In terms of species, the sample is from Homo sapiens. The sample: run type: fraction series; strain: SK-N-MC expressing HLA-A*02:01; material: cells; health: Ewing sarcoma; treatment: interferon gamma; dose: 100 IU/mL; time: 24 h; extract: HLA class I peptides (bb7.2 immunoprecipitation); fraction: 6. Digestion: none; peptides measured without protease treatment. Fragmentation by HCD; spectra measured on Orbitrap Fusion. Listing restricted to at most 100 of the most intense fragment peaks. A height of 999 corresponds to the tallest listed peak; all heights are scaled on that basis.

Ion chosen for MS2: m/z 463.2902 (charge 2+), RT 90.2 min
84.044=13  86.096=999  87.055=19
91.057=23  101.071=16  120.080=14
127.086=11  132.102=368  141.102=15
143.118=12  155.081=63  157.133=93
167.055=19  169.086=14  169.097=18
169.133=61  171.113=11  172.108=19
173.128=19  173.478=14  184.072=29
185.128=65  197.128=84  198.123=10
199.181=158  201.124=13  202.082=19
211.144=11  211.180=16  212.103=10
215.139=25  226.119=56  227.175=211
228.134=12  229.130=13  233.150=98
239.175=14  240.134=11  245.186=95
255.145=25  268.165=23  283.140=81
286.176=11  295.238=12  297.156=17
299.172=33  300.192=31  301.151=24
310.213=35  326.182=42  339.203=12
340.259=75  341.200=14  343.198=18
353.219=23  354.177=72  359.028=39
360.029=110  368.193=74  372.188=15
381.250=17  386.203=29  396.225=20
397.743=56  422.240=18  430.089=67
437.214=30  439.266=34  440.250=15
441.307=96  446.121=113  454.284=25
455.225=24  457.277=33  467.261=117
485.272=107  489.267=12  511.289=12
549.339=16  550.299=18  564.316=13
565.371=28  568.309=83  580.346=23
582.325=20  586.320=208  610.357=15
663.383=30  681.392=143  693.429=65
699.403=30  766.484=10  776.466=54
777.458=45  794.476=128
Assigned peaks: 132.102 (y1); 233.150 (y2); 489.267 (y6); 586.320 (y7); 699.403 (y8); 227.175 (b2); 340.259 (b3); 565.371 (b6); 693.429 (b8); 794.476 (b9); 215.139 (y2-H2O); 286.176 (y3-H2O); 343.198 (y4-H2O); 568.309 (y7-H2O); 681.392 (y8-H2O); 776.466 (b9-H2O); 199.181 (a2); 766.484 (a9); 454.284 (prec-H2O²⁺); 127.086 (internal PG-CO); 155.081 (internal PG); 211.144 (internal LP); 226.119 (internal PGA); 268.165 (internal LPG); 283.140 (internal PGAG); 301.151 (internal AGAT); 339.203 (internal LPGA); 354.177 (internal PGAGA); 381.250 (internal LLPG); 455.225 (internal PGAGAT); 86.096 (imm(L/I))
Top hit: LLLPGAGATL
P(correct): 98%
Formula: C43H76N10O12
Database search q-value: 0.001
Protein: Protocadherin-16 (DCHS1, Q96JQ0)
Organism: Homo sapiens
Precursor neutral mass: 924.566 Da
Order taken from the database: G5-A6, G7-A8
Another precursor seems to contribute: ALNSVPVII, charge 2, m/z 463.29; its peaks: 185.128 (b2); 245.186 (y2); 299.172 (b3); 386.203 (b4); 441.307 (y4); 485.272 (b5); 582.325 (b6)